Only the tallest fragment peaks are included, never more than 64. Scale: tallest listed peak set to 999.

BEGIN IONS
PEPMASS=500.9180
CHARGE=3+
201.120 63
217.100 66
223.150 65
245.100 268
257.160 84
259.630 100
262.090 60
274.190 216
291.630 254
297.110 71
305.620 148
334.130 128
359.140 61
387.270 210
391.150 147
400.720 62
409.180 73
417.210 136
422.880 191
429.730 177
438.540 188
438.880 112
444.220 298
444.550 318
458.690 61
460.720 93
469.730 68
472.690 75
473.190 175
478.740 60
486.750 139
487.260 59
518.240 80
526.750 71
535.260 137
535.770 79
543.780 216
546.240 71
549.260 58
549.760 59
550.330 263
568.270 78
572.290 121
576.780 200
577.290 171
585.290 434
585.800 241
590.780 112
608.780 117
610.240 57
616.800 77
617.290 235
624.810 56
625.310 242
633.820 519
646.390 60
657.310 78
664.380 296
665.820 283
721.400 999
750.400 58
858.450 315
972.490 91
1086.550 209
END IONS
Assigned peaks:
mz,ion
257.160,y2-NH3
274.190,y2
359.140,internal-PM(ox)N
387.270,y3
429.730,y7^2
486.750,y8^2
535.260,y9-NH3^2
543.780,y9^2
550.330,y4
585.290,y10-CH4SO^2
608.780,y10-NH3^2
610.240,internal-PM(ox)NNH
617.290,y10^2
633.820,y11-CH4SO^2
657.310,y11-NH3^2
664.380,y5
665.820,y11^2
721.400,y6
858.450,y7
972.490,y8
1086.550,y9
Peptide call: GLPM(ox)NNHGNYIVR (good)
Mods: oxidation on M4
Elemental formula: C64H101N21O19S
Calculated monoisotopic mass: 1499.7303 Da
Precursor mass error: +1.2 ppm
Matched intensity: 50%
Backbone bonds with an ion: 10 of 12
Source protein: Electron transfer flavoprotein-ubiquinone oxidoreductase, mitochondrial (Etfdh, Q6UPE1)
Taxon: Rattus norvegicus
Observed mass: 1499.732 Da

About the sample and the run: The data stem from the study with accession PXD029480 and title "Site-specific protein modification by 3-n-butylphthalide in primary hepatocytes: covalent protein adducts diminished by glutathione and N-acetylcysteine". In terms of species, the sample is from Rattus norvegicus. Digested with trypsin. Instrument for these spectra: Q Exactive HF-X.